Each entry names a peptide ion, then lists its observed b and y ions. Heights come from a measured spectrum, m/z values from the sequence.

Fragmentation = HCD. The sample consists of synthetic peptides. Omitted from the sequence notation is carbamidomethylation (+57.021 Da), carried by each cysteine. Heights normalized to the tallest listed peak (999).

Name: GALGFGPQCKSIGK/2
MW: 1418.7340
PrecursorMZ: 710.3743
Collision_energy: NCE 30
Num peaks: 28
129.0659 30 b(2)+
147.1128 140 y(1)+
204.1343 569 y(2)+
242.1499 130 b(3)+
299.1714 240 b(4)+
317.2183 90 y(3)+
404.2504 190 y(4)+
446.2398 100 b(5)+
459.2473 180 y(8)++
487.7580 450 y(9)++
503.2613 40 b(6)+
532.3453 80 y(5)+
561.2922 440 y(10)++
589.8030 739 y(11)++
637.3215 40 b(13)++
646.3450 689 y(12)++
681.8635 80 y(13)++
692.3760 190 y(6)+
820.4346 30 y(7)+
917.4873 589 y(8)+
974.5088 999 y(9)+
1016.4982 30 b(10)+
1103.5303 140 b(11)+
1121.5771 200 y(10)+
1178.5986 470 y(11)+
1216.6143 180 b(12)+
1273.6357 70 b(13)+
1291.6827 80 y(12)+

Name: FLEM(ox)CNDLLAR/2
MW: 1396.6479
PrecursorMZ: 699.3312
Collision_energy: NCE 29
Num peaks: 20
175.1190 320 y(1)+
246.1561 639 y(2)+
261.1598 799 b(2)+
359.2401 460 y(3)+
390.2024 270 b(3)+
431.2160 70 y(7)++
472.3242 340 y(4)+
504.7337 360 y(8)++
537.2377 160 b(4)+
569.2550 220 y(9)++
587.3511 240 y(5)+
625.7970 200 y(10)++
697.2684 40 b(5)+
701.3940 440 y(6)+
861.4247 999 y(7)+
926.3383 50 b(7)+
1008.4601 699 y(8)+
1039.4224 20 b(8)+
1137.5027 909 y(9)+
1250.5868 40 y(10)+

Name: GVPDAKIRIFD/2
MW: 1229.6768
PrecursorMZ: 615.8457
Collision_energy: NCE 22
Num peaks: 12
157.0972 20 b(2)+
431.7609 20 y(7)++
440.2140 10 b(5)+
475.7927 20 b(9)++
537.8007 999 y(9)++
549.3269 40 b(10)++
550.2984 10 y(4)+
663.3824 20 y(5)+
791.4774 10 y(6)+
862.5145 10 y(7)+
977.5414 10 y(8)+
1074.5942 40 y(9)+

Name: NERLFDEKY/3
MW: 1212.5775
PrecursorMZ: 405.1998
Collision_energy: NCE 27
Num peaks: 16
182.0812 200 y(1)+
200.6006 40 b(3)++
244.0928 20 b(2)+
277.6265 90 y(4)++
310.1761 360 y(2)+
351.1607 50 y(5)++
400.1939 140 b(3)+
439.2187 350 y(3)+
485.7533 110 y(7)++
513.2780 150 b(4)+
550.2745 100 y(8)++
554.2457 999 y(4)+
660.3464 20 b(5)+
701.3141 170 y(5)+
775.3734 30 b(6)+
814.3981 40 y(6)+